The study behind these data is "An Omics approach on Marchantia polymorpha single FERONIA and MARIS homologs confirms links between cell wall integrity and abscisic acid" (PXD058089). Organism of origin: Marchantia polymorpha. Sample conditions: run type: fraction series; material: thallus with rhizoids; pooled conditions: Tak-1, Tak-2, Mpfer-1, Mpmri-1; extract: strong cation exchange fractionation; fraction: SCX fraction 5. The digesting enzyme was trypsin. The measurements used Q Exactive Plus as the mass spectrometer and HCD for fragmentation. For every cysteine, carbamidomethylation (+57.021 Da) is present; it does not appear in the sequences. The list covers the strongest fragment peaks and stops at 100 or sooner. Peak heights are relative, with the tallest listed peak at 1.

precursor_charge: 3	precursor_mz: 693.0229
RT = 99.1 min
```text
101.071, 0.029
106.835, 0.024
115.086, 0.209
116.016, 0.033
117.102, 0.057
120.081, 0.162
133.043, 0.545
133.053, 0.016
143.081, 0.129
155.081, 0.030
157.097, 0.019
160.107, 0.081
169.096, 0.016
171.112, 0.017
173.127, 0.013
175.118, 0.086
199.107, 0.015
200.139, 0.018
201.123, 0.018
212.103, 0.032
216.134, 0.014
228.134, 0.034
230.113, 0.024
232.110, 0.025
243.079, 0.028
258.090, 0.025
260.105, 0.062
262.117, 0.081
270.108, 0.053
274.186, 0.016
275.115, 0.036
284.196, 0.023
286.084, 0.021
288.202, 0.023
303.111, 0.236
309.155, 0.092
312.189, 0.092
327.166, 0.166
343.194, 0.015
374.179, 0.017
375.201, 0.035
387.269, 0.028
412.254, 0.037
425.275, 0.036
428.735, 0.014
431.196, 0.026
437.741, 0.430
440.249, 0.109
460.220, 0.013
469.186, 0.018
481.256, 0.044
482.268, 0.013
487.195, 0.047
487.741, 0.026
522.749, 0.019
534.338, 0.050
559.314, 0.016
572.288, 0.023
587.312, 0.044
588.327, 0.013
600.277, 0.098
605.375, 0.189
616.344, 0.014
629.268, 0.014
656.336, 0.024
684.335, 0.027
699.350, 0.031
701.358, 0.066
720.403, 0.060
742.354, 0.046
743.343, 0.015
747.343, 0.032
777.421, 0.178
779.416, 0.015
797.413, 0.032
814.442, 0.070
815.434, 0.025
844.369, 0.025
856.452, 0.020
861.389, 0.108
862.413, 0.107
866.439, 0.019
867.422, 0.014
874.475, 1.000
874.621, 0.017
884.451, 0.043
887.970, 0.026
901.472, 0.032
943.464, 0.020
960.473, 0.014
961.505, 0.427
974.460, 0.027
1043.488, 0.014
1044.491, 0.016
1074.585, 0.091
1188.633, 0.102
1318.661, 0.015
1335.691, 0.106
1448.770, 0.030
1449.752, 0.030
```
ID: (carb)-VCPTQIFNLSPGDAFVIR, probability 90%
Calculated monoisotopic mass: 2076.0462 Da
Explained intensity: 76%
Bond coverage: 15 of 17
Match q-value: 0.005
Measured neutral mass: 2076.047 Da
Labelled peaks:
101.071 → Imm-Q
115.086 → a_1+
120.081 → Imm-F
133.043 → Imm-C(cam)
143.081 → b_1+
155.081 → int PG
171.112 → int PT-CO
173.127 → int LS-CO
175.118 → y_1+
199.107 → int PT
200.139 → int NL-CO
201.123 → int LS
212.103 → int TQ-H2O
228.134 → int NL
230.113 → int TQ
258.090 → int CP
262.117 → int FN
270.108 → int PGD
275.115 → a_2+
288.202 → y_2+
303.111 → b_2+
309.155 → int PTQ-H2O
327.166 → int PTQ
343.194 → int TQI
375.201 → int IFN
387.269 → y_3+
428.735 → y_8-H2O++
437.741 → y_8++
440.249 → int PTQI
481.256 → y_9++
487.195 → int CPTQ
534.338 → y_4+
587.312 → int PTQIF
605.375 → y_5+
629.268 → b_5+
701.358 → int PTQIFN
720.403 → y_6+
742.354 → b_6+
777.421 → y_7+
874.475 → y_8+
887.970 → y_16++
961.505 → y_9+
1074.585 → y_10+
1188.633 → y_11+
1318.661 → y_12-NH3+
1335.691 → y_12+
1448.770 → y_13+